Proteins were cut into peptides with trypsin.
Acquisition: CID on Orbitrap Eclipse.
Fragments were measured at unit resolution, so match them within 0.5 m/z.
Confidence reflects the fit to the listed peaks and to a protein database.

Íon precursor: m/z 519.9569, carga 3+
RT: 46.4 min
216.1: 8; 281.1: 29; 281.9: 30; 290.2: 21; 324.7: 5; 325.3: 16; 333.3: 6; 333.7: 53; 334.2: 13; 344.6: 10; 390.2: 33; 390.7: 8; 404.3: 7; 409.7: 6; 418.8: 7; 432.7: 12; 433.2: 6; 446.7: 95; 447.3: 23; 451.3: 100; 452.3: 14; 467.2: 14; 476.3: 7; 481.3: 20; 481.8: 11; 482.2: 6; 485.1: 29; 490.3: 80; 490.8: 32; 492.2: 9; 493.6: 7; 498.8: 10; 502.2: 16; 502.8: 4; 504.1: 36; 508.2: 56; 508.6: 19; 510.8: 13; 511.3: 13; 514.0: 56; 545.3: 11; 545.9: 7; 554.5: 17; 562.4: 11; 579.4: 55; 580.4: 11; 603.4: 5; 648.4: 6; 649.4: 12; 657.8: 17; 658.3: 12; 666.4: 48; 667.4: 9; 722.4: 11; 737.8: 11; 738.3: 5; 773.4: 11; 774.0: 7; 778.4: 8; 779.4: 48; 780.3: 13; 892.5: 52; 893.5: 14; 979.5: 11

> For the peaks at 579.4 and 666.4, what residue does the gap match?
A gap of 87.0 fits serine (S), residue mass 87.0.

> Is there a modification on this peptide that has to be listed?
Yes: a TMTpro tag on the N-terminus, carbamidomethylation on C3 and a TMTpro tag on K8.

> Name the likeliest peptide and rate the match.
1. [TMTpro]-EQC[Carbamidomethyl]GLSQK[TMTpro] (0.99)

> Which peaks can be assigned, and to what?
y1 451.3, y2 579.4, y2++ 290.2, y3 666.4, y3++ 333.7, y5++ 418.8, y6++ 498.8, b2 562.4, b3 722.4, b4 779.4, b5 892.5, b5++ 446.7, b6 979.5, b6++ 490.3, y3-H2O 648.4, y3-NH3 649.4, y5-H2O++ 409.7, b6-H2O++ 481.3, b4++ or y4++ 390.2, b2-NH3 or b7-H2O++ 545.3, precursor-H2O+++ 514.0, y1 13C 452.3, y2 13C 580.4, y3 13C 667.4, b4 13C 780.3, b5 13C 893.5